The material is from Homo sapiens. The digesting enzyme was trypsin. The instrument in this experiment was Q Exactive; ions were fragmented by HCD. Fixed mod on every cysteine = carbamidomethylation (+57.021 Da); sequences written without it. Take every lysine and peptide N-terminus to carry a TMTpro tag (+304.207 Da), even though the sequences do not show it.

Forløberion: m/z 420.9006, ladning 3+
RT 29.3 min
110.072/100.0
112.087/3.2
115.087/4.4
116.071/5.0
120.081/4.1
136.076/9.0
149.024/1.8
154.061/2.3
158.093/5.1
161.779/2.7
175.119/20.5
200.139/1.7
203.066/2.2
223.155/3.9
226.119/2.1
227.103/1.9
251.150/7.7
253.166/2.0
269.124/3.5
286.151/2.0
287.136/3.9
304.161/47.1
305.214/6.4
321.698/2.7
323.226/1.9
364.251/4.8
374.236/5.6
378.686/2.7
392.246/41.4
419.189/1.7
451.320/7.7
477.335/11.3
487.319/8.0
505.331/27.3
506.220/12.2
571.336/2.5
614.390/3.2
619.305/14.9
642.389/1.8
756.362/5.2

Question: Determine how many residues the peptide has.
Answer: A total of 8 residues.

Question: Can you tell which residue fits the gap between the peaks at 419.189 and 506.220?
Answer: Difference 87.031, in line with serine (S) (residue mass 87.032).

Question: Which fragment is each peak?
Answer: immonium H at 110.072, immonium R-NH3 at 112.087, y1-NH3 at 158.093, y1 at 175.119, SD internal at 203.066, IH-CO internal at 223.155, IH internal at 251.150, y2-H2O at 286.151, y2-NH3 at 287.136, y2 at 304.161, cleaved tag at 305.214, b3++ at 321.698, a1 at 364.251, y6++ at 378.686, b1 at 392.246, y3 at 419.189, a2 at 477.335, b2-H2O at 487.319, b2 at 505.331, y4 at 506.220, a3 at 614.390, y5 at 619.305, b3 at 642.389, y6 at 756.362

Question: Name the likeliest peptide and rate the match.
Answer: SIHLSDER (99%)